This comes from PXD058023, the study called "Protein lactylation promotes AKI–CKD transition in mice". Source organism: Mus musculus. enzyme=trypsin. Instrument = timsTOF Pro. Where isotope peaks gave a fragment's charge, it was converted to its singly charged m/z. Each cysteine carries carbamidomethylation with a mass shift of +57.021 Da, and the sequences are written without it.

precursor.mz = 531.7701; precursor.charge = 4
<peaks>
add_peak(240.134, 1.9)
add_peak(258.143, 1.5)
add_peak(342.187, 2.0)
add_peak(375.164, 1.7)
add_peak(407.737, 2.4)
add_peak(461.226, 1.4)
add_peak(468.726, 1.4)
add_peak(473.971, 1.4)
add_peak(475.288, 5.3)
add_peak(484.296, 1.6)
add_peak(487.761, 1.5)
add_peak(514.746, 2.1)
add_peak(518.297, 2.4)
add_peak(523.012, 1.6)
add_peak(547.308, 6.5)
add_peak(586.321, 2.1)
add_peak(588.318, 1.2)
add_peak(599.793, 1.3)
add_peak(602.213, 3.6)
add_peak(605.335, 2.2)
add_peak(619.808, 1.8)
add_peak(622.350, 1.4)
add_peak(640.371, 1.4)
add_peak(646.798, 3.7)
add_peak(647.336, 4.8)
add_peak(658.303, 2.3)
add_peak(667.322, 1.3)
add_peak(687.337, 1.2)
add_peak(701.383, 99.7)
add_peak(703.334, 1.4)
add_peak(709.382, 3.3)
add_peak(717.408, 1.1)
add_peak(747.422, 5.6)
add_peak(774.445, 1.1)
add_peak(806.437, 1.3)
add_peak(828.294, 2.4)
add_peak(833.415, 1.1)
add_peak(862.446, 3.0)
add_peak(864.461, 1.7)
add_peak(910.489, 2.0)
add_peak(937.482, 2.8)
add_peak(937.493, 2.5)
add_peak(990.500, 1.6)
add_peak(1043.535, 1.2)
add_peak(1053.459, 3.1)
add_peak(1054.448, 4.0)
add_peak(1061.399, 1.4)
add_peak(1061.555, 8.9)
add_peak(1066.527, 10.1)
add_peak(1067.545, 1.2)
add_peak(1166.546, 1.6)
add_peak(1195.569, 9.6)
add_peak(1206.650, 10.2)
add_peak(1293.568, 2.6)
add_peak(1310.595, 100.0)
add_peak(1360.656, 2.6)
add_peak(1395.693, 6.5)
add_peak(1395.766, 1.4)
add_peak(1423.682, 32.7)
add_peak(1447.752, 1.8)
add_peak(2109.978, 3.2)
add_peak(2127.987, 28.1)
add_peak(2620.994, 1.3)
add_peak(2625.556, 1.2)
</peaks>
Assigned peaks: 240.134 [b2-H2O+]; 258.143 [b2+]; 342.187 [y5-H2O++]; 407.737 [y6++]; 475.288 [y3+]; 586.321 [y4-H2O+]; 602.213 [int PMEED]; 646.798 [b11-H2O++]; 701.383 [y5+]; 703.334 [b12-H2O++]; 709.382 [b6+]; 806.437 [b7+]; 937.482 [b8+]; 1066.527 [b9+]; 1195.569 [b10+]; 1293.568 [b11-NH3+]; 1310.595 [b11+]; 1395.693 [a12+]; 1423.682 [b12+]
Peptide call: KEPKPEPMEEDLPENK[+86.0368]K (fairly high)
Modified residues: hydroxyisobutyrylation on K16
Formula: C92H150N22O33S
Mass error: +2.7 ppm
Intensity explained: 69%
Organism: Mus musculus
Neutral mass: 2123.051 Da
Order not shown by the fragments: K1-E2, P3-E6, P13-E14, N15-K17